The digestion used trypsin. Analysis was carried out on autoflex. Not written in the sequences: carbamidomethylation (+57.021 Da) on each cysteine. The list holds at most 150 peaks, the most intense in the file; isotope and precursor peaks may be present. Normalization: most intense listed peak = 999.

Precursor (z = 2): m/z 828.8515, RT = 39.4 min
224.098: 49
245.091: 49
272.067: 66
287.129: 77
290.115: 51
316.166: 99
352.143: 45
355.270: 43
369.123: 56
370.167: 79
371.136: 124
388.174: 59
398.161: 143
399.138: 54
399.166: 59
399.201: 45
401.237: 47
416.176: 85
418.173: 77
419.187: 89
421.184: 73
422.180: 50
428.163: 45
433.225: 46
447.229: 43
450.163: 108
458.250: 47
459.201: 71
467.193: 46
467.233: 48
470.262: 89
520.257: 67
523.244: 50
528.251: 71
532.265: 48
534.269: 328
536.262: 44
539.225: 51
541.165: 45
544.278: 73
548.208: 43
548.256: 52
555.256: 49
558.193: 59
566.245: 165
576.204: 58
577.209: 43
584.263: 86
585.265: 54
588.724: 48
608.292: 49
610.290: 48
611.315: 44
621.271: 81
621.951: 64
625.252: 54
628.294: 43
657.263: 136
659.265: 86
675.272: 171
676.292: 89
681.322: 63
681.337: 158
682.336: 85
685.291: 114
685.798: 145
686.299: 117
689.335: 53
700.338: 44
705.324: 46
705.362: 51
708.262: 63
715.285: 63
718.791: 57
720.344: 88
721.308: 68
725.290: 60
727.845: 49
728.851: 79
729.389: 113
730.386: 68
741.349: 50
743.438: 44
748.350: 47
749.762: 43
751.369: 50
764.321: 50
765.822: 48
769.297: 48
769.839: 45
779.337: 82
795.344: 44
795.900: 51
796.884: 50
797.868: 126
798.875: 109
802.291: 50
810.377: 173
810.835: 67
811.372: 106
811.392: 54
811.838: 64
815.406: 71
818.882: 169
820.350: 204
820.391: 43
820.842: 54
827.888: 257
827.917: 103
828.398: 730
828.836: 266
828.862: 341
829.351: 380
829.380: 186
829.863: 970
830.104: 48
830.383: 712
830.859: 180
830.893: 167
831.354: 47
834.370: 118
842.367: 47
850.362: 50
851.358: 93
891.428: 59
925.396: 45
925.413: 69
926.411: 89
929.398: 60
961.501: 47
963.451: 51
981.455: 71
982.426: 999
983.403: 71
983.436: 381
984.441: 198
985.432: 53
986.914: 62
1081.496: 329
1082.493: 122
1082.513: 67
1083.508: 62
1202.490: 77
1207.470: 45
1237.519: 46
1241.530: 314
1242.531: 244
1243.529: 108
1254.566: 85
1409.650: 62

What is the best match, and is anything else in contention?
ESAQCVGDEFLNCK, probability 99%

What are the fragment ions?
* 290.115 = y_2-NH3+
* 398.161 = b_4-H2O+
* 399.166 = b_4-H2O+ iso1
* 416.176 = b_4+
* 421.184 = y_3+
* 459.201 = internal AQCV
* 534.269 = y_4+
* 548.208 = a_5+
* 558.193 = b_5-H2O+
* 576.204 = b_5+
* 577.209 = b_5+ iso1
* 621.271 = y_10++
* 657.263 = b_6-H2O+
* 675.272 = b_6+
* 676.292 = y_11-H2O++
* 681.337 = y_5+
* 682.336 = y_5+ iso1
* 685.291 = y_11++
* 685.798 = y_11++ iso1
* 686.299 = y_11++ iso2
* 764.321 = y_13++
* 810.377 = y_6+
* 925.413 = y_7+
* 982.426 = y_8+
* 983.436 = y_8+ iso1
* 984.441 = y_8+ iso2
* 1081.496 = y_9+
* 1082.493 = y_9+ iso1
* 1241.530 = y_10+
* 1242.531 = y_10+ iso1
* 1243.529 = y_10+ iso2

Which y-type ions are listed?
y3, y4, y5, y6, y7, y8, y9, y10, y11 and y13.

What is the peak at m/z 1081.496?
The m/z 1081.496 peak is y_9+, meaning the last 9 residues (VGDEFLNCK), charge 1+.